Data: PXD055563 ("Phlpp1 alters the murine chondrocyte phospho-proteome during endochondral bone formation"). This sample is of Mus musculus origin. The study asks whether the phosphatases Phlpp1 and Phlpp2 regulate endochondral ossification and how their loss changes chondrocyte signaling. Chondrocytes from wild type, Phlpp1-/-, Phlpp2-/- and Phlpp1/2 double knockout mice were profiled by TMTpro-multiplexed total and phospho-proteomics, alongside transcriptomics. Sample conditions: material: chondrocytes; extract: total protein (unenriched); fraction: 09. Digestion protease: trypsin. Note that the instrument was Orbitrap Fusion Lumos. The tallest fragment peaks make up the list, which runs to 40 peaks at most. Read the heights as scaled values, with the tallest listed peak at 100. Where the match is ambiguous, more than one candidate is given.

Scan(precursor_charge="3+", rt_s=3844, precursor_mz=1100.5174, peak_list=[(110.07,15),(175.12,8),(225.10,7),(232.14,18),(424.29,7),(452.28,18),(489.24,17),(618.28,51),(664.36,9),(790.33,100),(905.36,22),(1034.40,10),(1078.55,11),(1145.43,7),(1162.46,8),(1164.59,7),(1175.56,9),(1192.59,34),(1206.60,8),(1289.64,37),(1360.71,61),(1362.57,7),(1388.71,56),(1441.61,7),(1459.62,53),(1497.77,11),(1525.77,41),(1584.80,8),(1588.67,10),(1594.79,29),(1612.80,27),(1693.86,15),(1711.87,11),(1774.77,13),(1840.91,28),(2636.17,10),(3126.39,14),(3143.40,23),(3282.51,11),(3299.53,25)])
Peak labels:
m/z 175.12: y1
m/z 232.14: y2
m/z 489.24: y5
m/z 618.28: y6
m/z 790.33: y8
m/z 905.36: y9
m/z 1034.40: y10
m/z 1162.46: y11
m/z 1362.57: y13
m/z 1459.62: y14
m/z 1588.67: y15
m/z 1774.77: y17
m/z 2636.17: y24
m/z 452.28: b1
m/z 664.36: b3
m/z 1078.55: b6
m/z 1192.59: b7
m/z 1289.64: b8
m/z 1388.71: b9
m/z 1525.77: b10
m/z 1612.80: b11
m/z 1711.87: b12
m/z 1840.91: b13
m/z 1145.43: y11-NH3
m/z 1441.61: y14-H2O
m/z 1175.56: b7-NH3
m/z 1594.79: b11-H2O
m/z 1693.86: b12-H2O
m/z 424.29: a1
m/z 1164.59: a7
m/z 1360.71: a9
m/z 1497.77: a10
m/z 1584.80: a11
m/z 3299.53: precursor
m/z 225.10: internal HS
m/z 110.07: immonium H
Matches:
1. [+304.2071]-FPDREENPVHSVEPSIQEN[+0.9840]GDEAGEGR (prob. 0.99)
Modifications: a TMTpro tag on the N-terminus and deamidation on N19; Elemental formula: C132[13C]7H212N38[15N]2O53; Calculated mass: 3298.5299 Da; Mass error: +0.1 ppm; Matched intensity: 93%; From protein: Vigilin (Hdlbp, Q8VDJ3); Residues: 909-935; Residues the ladder does not order: P2-D3, R4-E6, S15-I16, G20-D21, A23-E25